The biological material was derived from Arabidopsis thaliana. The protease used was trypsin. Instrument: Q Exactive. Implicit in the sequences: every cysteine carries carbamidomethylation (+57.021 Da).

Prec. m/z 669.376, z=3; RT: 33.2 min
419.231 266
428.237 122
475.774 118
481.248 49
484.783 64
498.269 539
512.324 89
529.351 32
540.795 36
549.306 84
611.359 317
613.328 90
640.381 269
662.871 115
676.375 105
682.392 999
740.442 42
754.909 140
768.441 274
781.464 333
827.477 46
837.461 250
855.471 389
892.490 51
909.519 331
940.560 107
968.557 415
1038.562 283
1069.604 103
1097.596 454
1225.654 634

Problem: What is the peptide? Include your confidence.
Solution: RLELQQSLEQVALPEPR (0.99)

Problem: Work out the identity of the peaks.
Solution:
y6	682.39
b10	1225.65
y4	498.27
b9	1097.60
b8	968.56
b7	855.47
y7	781.46
y8	909.52
y5	611.36
y9	1038.56
b6	768.44
b5	640.38
b7-H2O++	419.23
b7-H2O	837.46
b7++	428.24
b8-H2O++	475.77
b11++	662.87
a8	940.56
a9	1069.60
b10++	613.33
b4	512.32
b9++	549.31
b8++	484.78
y8-NH3	892.49
y4-NH3	481.25
a7	827.48
a6	740.44
b9-NH3++	540.80

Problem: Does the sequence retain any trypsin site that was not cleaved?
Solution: Missed cleavage count: 1; located after R1.

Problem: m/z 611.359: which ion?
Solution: m/z 611.359 corresponds to y5, i.e. the last 5 residues (LPEPR), charge 1+.

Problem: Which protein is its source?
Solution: At1g63610 (F24D7.19, Q9CAC8), residues 163 to 179 (not unique: other genes encoding it, 4).

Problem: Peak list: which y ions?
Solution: y4, y5, y6, y7, y8 and y9.